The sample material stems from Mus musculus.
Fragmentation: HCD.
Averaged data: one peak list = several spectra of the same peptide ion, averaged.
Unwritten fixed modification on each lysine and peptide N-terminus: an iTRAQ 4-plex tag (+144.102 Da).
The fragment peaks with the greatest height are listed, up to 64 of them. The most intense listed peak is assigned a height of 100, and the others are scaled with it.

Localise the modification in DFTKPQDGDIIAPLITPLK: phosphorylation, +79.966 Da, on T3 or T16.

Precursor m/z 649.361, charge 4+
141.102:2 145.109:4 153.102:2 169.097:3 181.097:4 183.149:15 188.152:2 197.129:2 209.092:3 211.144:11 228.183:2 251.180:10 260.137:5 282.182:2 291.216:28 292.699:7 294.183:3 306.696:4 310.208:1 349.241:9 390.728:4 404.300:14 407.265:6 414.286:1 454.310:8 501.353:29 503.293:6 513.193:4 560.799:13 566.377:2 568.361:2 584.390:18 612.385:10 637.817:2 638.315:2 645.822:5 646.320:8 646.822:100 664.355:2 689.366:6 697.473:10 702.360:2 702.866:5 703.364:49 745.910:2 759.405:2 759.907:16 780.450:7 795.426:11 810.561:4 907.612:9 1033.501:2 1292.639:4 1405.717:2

Site: T16. Peptide: DFTKPQDGDIIAPLIT(ph)PLK. Placement on T16 fits b9++ at 646.822, b10++ at 703.364 and b11++ at 759.907; placement on T3 does not.

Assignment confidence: very strong, 99%
Identified fragments: 291.22 is y1; 404.30 is y2; 501.35 is y3; 251.18 is y3++; 260.14 is b1; 780.45 is b4; 390.73 is b4++; 560.80 is b7++; 1292.64 is b9; 646.82 is b9++; 1405.72 is b10; 703.36 is b10++; 759.91 is b11++; 584.39 is y4-H3PO4; 664.36 is y4-H2O; 292.70 is y4-H3PO4++; 697.47 is y5-H3PO4; 349.24 is y5-H3PO4++; 810.56 is y6-H3PO4; 907.61 is y7-H3PO4; 454.31 is y7-H3PO4++; 637.82 is b9-H2O++; 638.32 is b9-NH3++; 141.10 is int. AP-CO; 169.10 is int. AP; 183.15 is int. PL-CO; 211.14 is int. PL; 282.18 is int. IAP; 513.19 is int. PQDGD; 145.11 is whole tag